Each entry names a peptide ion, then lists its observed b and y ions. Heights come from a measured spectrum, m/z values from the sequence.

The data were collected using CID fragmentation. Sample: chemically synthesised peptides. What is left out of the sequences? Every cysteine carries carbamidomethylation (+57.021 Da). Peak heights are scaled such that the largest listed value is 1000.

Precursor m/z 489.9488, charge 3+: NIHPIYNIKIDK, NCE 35
147.113,20 y1
183.100,40 b3^2+
228.134,50 b2
262.140,20 y2
308.705,10 y5^2+
365.193,140 b3
375.224,40 y3
426.722,10 b7^2+
447.258,20 y7^2+
462.246,40 b4
483.264,80 b8^2+
503.319,50 y4
547.311,30 b9^2+
552.327,880 y9^2+
575.330,30 b5
603.853,80 b10^2+
616.403,20 y5
620.856,1000 y10^2+
661.367,190 b11^2+
677.398,10 y11^2+
730.446,30 y6
738.393,20 b6
852.436,30 b7
893.509,40 y7
965.520,20 b8
1006.593,30 y8
1103.646,10 y9

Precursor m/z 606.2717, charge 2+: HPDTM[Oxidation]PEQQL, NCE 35
235.119,20 b2
260.160,70 y2
388.219,50 y3
412.666,20 b7^2+
451.194,10 b4
476.695,120 b8^2+
517.262,10 y4
540.724,1000 b9^2+
598.229,490 b5
614.314,350 y5
761.350,10 y6
824.324,170 b7
952.383,270 b8
977.424,20 y8
1080.442,20 b9

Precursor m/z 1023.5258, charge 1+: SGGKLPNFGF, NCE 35
330.177,60 b4
370.176,20 y3
443.261,280 b5
484.219,10 y4
540.314,30 b6
581.272,1000 y5
654.357,70 b7
694.356,340 y6
801.425,530 b8
822.451,70 y7
858.447,310 b9
879.472,150 y8
936.494,10 y9

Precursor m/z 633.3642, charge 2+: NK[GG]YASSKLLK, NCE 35
260.197,70 y2
294.708,10 y5^2+
357.188,360 b2
373.281,70 y3
373.742,20 y7^2+
447.227,10 b7^2+
501.376,40 y4
503.769,90 b8^2+
520.251,230 b3
560.311,120 b9^2+
576.343,390 y9^2+
588.408,80 y5
591.289,100 b4
675.440,230 y6
678.321,40 b5
746.477,440 y7
765.353,30 b6
893.448,50 b7
909.540,1000 y8
1006.532,110 b8
1119.616,250 b9